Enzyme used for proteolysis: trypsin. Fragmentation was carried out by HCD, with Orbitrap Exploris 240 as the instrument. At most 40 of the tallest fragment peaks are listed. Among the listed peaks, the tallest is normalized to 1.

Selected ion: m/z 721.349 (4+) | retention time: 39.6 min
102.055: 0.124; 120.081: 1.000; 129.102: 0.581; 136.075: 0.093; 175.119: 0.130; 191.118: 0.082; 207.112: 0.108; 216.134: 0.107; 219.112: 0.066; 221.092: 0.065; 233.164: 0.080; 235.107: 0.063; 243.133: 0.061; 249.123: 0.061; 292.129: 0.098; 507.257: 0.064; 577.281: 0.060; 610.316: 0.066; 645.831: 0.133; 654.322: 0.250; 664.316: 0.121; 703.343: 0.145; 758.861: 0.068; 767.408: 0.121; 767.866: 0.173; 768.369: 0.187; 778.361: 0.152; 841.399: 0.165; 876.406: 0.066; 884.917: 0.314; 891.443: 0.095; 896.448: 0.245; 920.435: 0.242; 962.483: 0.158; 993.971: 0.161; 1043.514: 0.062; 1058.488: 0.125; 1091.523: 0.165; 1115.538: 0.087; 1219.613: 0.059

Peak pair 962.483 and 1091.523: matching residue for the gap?
The gap equals 129.040 and corresponds to glutamate (E), which has a residue mass of 129.043.

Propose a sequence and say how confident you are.
#1 SKGYAFIEFASFEDAKEALNSC[+57.0215]NKR - 98%

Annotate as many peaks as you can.
120.081,imm. F
884.917,y15(2+)
654.322,b6
896.448,b8
920.435,y16(2+)
768.369,y13(2+) M+1
767.866,y13(2+)
1091.523,y9
841.399,y14(2+)
993.971,y17(2+)
962.483,y8
778.361,y6
703.343,y12(2+)
645.831,y11(2+)
175.119,y1
1058.488,y18(2+)
102.055,imm. E
767.408,b7
664.316,y5
207.112,int(YA-28)
216.134,b2
292.129,int(GYA)
891.443,y7
136.075,imm. Y
191.118,int(AF-28)
758.861,y13-18(2+)
610.316,y10(2+)
876.406,y15-17(2+)
219.112,int(AF)
221.092,int(GY)
507.257,b5
235.107,int(YA)
1043.514,b9
243.133,int(IE)
577.281,y4
1219.613,y10

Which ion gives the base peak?
Peak m/z 120.081 -> imm. F: the immonium ion of phenylalanine.

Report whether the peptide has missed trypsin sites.
The sequence shows 3: after K2, K16 and K24.

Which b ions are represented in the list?
b2, b5, b6, b7, b8 and b9.